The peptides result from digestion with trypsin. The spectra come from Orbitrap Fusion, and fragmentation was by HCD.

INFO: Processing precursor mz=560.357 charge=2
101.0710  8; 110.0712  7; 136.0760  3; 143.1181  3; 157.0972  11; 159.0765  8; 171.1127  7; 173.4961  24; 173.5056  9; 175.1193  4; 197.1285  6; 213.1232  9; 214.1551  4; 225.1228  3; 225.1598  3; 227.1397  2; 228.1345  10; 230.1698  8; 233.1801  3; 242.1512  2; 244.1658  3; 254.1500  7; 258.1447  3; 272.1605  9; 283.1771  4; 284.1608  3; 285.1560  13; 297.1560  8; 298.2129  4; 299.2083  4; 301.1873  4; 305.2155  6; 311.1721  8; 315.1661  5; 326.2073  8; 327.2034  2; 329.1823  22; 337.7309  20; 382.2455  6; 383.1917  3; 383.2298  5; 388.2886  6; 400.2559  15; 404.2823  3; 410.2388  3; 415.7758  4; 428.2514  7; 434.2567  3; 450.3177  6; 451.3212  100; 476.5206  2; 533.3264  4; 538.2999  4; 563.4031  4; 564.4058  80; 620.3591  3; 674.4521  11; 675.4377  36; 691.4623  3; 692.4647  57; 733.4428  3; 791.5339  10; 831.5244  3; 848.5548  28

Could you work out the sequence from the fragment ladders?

From precursor m/z 560.357 and charge 2+, the neutral mass comes to 1118.699 Da.

y ions, from the C-terminus, starting at water plus a proton (19.018):
y1 451.3212: +432.3034 = K(+304.21)
y2 564.4058: +113.0846 = L/I
y3 692.4647: +128.0589 = Q
y4 791.5339: +99.0692 = V
y5 848.5548: +57.0209 = G
Taking the last y ion from MH+ leaves 271.15 = a gap of unknown composition

b series, N-terminal end first, starting from the mass of a proton (1.007):
b2 159.0765: +158.0692 = perhaps A + S, or G + T (order unknown)
b3 272.1605: +113.0840 = L/I
b4 329.1823: +57.0218 = G
b5 428.2514: +99.0691 = V
Gap from the last b ion to MH+ - H2O: 673.44 = a gap of unknown composition

Sequence with mass gaps: {158.0692}LGVQLK[+304.2071]. L is written for L/I.

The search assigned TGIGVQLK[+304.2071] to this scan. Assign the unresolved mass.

158.0692 Da is TG, whose residues add up to 158.069.
Total: 1118.698 Da calculated, 1118.699 Da from the precursor.

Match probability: 0.99
Fragment annotation: y1 (451.3212) | y2 (564.4058) | y3 (692.4647) | y3-17 (675.4377) | y5 (848.5548) | b4 (329.1823) | a5 (400.2559) | GVQ internal (285.1560) | y3-18 (674.4521) | GV internal (157.0972) | VQ internal (228.1345) | y4 (791.5339) | b3 (272.1605) | immonium Q (101.0710) | b4-18 (311.1721) | b2 (159.0765) | b3-18 (254.1500) | b5 (428.2514) | GI internal (171.1127) | whole tag (305.2155) | a4 (301.1873) | QL-28 internal (214.1551) | b6-18 (538.2999) | b5-18 (410.2388) | y5-17 (831.5244) | GI-28 internal (143.1181) | a3 (244.1658) | GIGV internal (327.2034) | QL internal (242.1512)